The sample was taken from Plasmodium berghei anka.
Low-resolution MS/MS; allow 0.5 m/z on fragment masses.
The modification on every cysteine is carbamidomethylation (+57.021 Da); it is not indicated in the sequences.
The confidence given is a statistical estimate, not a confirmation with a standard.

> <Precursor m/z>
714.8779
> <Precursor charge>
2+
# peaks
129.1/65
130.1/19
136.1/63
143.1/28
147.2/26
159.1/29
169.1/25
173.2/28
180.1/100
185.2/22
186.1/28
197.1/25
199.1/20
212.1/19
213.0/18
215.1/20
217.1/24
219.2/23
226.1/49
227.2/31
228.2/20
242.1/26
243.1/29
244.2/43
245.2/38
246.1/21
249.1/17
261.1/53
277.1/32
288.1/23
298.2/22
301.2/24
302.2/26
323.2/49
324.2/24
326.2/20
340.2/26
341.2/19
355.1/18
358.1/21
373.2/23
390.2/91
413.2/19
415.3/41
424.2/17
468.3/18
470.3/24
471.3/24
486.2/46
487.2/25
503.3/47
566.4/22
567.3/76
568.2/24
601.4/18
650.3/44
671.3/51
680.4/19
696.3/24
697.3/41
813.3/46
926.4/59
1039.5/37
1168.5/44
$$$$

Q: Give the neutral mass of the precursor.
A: The value is 1427.741 Da, the product of (m/z − 1.00728) and 2.

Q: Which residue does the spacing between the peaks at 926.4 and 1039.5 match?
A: Here the gap is 113.1, a match for leucine or isoleucine (L/I) with its residue mass of 113.1.

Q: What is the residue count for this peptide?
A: 11 residues long.

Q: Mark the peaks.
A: y1 +K (147.2) | y4 +LNE (503.3) | y5 +F (650.3) | y6 +Y (813.3) | y7 +L (926.4) | y8 +I (1039.5) | y9 +E (1168.5) | b2 +IM(+15.99) (261.1) | y1-H2O (129.1) | y3-NH3 (373.2) | b2-H2O (243.1) | y3 or b3 (390.2) | Imm-Y (136.1)

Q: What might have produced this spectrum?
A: IM(+15.99)EILYFLNEK (99%)